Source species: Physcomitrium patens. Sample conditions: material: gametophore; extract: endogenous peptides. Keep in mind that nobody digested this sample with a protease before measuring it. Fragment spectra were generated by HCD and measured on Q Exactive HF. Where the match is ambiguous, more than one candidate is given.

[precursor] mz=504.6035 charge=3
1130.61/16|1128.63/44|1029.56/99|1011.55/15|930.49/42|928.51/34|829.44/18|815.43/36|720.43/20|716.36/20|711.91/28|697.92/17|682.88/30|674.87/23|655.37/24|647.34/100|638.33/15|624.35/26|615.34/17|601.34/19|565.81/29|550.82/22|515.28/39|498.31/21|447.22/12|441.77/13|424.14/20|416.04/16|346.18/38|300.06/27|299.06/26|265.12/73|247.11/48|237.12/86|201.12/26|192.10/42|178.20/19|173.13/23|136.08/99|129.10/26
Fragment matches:
m/z 624.35: y_12++
m/z 674.87: y_13++
m/z 265.12: b_2
m/z 647.34: b_12++
m/z 201.12: y_2-H2O
m/z 1029.56: y_10-H2O
m/z 515.28: y_10-H2O++
m/z 1130.61: y_11-H2O
m/z 565.81: y_11-H2O++
m/z 615.34: y_12-H2O++
m/z 247.11: b_2-H2O
m/z 346.18: b_3-H2O
m/z 447.22: b_4-H2O
m/z 638.33: b_12-H2O++
m/z 237.12: a_2
m/z 136.08: Imm-Y
Candidate: YTVTLKTKDAGDVT
Match probability: 0.60
Other possibilities: another sequence or form, 0.40
Precursor neutral mass: 1510.789 Da